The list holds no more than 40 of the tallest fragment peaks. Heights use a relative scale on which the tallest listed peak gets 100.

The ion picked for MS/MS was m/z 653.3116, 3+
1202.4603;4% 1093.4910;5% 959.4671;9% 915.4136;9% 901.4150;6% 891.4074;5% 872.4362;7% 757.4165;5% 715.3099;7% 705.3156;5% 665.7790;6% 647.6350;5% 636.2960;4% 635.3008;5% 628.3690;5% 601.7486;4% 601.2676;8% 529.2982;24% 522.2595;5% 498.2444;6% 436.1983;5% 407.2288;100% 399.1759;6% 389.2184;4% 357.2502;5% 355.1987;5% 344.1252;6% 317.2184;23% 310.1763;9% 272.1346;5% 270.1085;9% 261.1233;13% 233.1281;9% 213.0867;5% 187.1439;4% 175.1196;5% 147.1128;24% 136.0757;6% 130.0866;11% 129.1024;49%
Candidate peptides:
1. EPEEKFYYIDDPDGLK: 85%
Modified residues: none
Formula: C90H128N18O31
Theoretical neutral mass: 1956.8993 Da
Cleavages seen: 4 of 15
Protein match: Complement C3 (C3, Q2UVX4)
Measured neutral mass: 1956.913 Da
Cleavage: one end was not made by the enzyme
Stretches of unproven order: E1-Y8, I9-D11, P12-D13, G14-L15
Ion assignments: y1-H2O 129.1024 | y1-NH3 130.0866 | imm Y 136.0757 | y1 147.1128 | internal PDG 270.1085 | y3 317.2184 | y5 529.2982 | precursor-NH3³⁺ 647.6350 | b11²⁺ 715.3099 | y8 872.4362

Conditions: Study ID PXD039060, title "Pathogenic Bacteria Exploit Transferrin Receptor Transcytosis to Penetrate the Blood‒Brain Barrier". The material is from Homo sapiens. Sample details: strain: HBMEC (human brain microvascular endothelial cells). Cleavage enzyme: trypsin. Spectra from Q Exactive HF, fragmentation method HCD.